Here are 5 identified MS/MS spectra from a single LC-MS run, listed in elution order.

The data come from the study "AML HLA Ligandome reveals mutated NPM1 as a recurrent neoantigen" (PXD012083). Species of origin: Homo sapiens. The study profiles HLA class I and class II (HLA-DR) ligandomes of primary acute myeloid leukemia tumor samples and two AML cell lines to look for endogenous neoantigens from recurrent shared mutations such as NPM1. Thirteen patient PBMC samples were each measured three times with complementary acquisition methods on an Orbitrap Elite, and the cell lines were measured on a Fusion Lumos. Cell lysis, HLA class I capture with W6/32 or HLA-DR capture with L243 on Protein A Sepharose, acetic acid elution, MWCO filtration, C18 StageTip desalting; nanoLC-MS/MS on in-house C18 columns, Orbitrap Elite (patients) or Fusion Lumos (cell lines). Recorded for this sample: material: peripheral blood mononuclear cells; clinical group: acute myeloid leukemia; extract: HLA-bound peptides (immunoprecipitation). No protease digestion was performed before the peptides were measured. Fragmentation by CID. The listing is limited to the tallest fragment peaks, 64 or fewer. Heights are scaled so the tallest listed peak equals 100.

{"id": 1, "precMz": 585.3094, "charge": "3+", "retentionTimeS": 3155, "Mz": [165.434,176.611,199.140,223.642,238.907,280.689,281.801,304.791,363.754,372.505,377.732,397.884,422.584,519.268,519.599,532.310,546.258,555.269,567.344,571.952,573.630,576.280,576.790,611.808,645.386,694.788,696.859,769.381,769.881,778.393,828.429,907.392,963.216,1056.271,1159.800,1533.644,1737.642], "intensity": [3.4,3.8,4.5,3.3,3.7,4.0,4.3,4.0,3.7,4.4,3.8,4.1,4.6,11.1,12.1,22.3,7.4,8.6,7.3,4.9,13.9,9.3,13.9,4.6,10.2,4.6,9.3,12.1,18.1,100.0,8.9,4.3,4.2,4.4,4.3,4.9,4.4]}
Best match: VVYENM[Oxidation]KQTLGVTQK
Estimated confidence: 0.90
Not ruled out: none in contention
PTMs: oxidation on M6
Backbone bonds with an ion: 4 of 14
Peak identities:
  778.393 y13++
  532.310 y5
  769.881 y13-NH3++
  769.381 y13-H2O++
  645.386 y6
  696.859 y12++
  555.269 b9++
  546.258 b9-H2O++
  611.808 b10++
  199.140 b2

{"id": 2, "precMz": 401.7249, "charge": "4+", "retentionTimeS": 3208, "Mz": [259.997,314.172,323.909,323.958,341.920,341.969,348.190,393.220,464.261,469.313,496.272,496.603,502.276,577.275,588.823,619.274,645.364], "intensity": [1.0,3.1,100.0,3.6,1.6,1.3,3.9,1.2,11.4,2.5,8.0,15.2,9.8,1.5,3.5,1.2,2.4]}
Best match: VNTLIRPDGEKKAY
Estimated confidence: 0.90
Not ruled out: none in contention
PTMs: none
Backbone bonds with an ion: 5 of 13
Peak identities:
  464.261 y12+++
  502.276 y13+++
  348.190 y6++
  588.823 y10++
  645.364 y11++

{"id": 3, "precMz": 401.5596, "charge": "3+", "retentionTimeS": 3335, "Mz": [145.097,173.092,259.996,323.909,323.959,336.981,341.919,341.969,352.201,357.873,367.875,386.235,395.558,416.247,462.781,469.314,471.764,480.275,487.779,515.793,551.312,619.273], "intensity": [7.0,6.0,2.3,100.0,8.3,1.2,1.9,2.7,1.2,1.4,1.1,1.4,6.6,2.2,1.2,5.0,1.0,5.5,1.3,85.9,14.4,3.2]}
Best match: TAAQITQRKW
Estimated confidence: 0.90
Not ruled out: none in contention
PTMs: none
Backbone bonds with an ion: 4 of 9
Peak identities:
  515.793 y8++
  551.312 y9++
  145.097 a2
  395.558 p-H2O+++
  173.092 b2
  480.275 y7++
  416.247 y6++
  367.875 y9+++
  471.764 y7-NH3++

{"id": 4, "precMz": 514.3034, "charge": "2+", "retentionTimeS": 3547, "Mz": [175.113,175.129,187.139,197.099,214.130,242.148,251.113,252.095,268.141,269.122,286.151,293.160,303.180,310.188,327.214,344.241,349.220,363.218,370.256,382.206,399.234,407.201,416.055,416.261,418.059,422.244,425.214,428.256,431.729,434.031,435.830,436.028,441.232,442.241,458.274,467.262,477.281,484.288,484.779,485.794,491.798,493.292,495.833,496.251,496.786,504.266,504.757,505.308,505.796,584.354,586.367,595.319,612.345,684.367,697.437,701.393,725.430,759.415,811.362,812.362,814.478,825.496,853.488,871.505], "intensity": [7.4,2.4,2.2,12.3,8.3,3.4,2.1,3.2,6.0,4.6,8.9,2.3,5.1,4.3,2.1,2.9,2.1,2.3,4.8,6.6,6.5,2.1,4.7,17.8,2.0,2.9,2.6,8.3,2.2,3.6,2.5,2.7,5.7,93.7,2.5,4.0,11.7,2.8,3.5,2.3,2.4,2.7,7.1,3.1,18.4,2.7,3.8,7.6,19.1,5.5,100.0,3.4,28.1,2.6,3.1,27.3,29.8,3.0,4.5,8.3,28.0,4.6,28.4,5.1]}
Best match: GRLDAVLQR
Estimated confidence: 0.99
Not ruled out: none in contention
PTMs: none
Backbone bonds with an ion: 7 of 8
Peak identities:
  586.367 y5
  442.241 b4
  725.430 b7
  853.488 b8
  612.345 b6
  814.478 y7
  701.393 y6
  416.261 y3
  477.281 y8-NH3++
  286.151 y2-NH3
  214.130 b2
  399.234 y3-NH3
  584.354 a6
  303.180 y2
  825.496 a8
  310.188 b3-NH3
  242.148 internal-LQ
  595.319 b6-NH3
  496.251 b5-NH3
  697.437 a7
  684.367 y6-NH3
  425.214 b4-NH3
  363.218 b7++
  485.794 y8++
  327.214 b3

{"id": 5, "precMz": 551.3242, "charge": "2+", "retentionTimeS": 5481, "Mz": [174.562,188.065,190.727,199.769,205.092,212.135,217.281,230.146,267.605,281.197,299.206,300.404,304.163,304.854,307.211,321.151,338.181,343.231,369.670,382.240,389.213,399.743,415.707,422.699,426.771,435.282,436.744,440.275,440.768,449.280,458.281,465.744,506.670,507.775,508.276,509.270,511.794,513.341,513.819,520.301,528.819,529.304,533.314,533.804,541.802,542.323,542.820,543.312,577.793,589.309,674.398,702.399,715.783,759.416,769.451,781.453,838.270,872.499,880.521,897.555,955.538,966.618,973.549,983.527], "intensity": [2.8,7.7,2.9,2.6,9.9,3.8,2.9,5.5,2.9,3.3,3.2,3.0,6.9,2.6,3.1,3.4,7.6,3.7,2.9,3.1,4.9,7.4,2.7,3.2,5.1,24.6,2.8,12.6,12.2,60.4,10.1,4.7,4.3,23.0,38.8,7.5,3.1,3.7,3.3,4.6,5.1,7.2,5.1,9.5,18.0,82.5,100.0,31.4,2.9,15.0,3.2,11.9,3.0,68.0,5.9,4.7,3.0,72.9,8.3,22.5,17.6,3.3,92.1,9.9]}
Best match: KTIGLREVW
Estimated confidence: 0.99
Not ruled out: none in contention
PTMs: none
Backbone bonds with an ion: 7 of 8
Peak identities:
  542.820 p-NH3++
  973.549 y8
  542.323 p-H2O++
  872.499 y7
  759.416 y6
  449.280 b8++
  897.555 b8
  955.538 y8-H2O
  589.309 y4
  440.275 b8-H2O++
  440.768 b8-NH3++
  702.399 y5
  880.521 b8-NH3
  399.743 b7++
  304.163 y2
  230.146 b2
  781.453 b7-NH3
  343.231 b3
  513.341 b5
  382.240 b4-H2O